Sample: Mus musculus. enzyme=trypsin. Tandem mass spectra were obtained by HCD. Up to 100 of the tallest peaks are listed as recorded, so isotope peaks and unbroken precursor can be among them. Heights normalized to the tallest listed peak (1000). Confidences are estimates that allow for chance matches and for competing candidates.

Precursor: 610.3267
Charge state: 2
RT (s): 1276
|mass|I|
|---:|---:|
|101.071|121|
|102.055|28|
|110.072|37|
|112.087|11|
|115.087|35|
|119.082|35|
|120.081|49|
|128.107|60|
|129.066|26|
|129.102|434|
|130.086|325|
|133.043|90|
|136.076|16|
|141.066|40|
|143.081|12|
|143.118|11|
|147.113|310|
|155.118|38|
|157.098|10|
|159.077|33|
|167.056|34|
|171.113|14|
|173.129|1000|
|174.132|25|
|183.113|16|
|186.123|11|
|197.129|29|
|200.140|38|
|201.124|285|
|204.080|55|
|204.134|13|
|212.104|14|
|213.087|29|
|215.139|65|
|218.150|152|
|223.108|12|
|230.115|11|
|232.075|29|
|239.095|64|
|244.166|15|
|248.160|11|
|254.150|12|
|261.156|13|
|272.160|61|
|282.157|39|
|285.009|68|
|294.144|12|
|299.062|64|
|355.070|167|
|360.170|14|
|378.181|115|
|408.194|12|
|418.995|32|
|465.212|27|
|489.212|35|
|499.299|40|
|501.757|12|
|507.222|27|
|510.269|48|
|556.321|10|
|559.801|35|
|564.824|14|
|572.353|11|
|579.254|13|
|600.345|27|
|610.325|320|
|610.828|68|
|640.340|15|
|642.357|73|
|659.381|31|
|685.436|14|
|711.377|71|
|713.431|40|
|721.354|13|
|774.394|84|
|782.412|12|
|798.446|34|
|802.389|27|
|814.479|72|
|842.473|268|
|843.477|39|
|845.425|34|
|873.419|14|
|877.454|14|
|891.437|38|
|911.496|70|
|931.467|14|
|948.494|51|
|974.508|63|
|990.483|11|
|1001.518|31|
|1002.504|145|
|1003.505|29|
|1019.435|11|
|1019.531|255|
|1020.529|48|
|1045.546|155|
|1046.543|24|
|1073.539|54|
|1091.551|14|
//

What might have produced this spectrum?
1. TVAARTLEC(cam)AK (near certain)

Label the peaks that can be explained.
Imm-E at 102.055 | Imm-R-NH3 at 112.087 | internal-AA-CO at 115.087 | y1-H2O at 129.102 | y1-NH3 at 130.086 | Imm-C(cam) at 133.043 | internal-AA at 143.081 | internal-VA-CO at 143.118 | y1 at 147.113 | internal-VA at 171.113 | a2 at 173.129 | a2 isotope at 174.132 | b2-H2O at 183.113 | internal-TL-H2O at 197.129 | y2-H2O at 200.140 | b2 at 201.124 | internal-C(cam)A-CO at 204.080 | internal-TL at 215.139 | y2 at 218.150 | internal-C(cam)A at 232.075 | a3 at 244.166 | b3-H2O at 254.150 | b3 at 272.160 | y3-H2O at 360.170 | y3 at 378.181 | y4-H2O at 489.212 | b5 at 499.299 | b9++ at 501.757 | y4 at 507.222 | y9++ at 510.269 | y10++ at 559.801 | a6 at 572.353 | b6 at 600.345 | precursor++ at 610.325 | precursor++ isotope at 610.828 | a7 at 685.436 | b7 at 713.431 | y6 at 721.354 | a8 at 814.479 | b8 at 842.473 | b8 isotope at 843.477 | y7 at 877.454 | y8-NH3 at 931.467 | y8 at 948.494 | a9 at 974.508 | y9-H2O at 1001.518 | b9 at 1002.504 | b9 isotope at 1003.505 | y9 at 1019.531 | y9 isotope at 1020.529 | a10 at 1045.546 | a10 isotope at 1046.543 | b10 at 1073.539

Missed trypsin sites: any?
It contains 1, located after R5.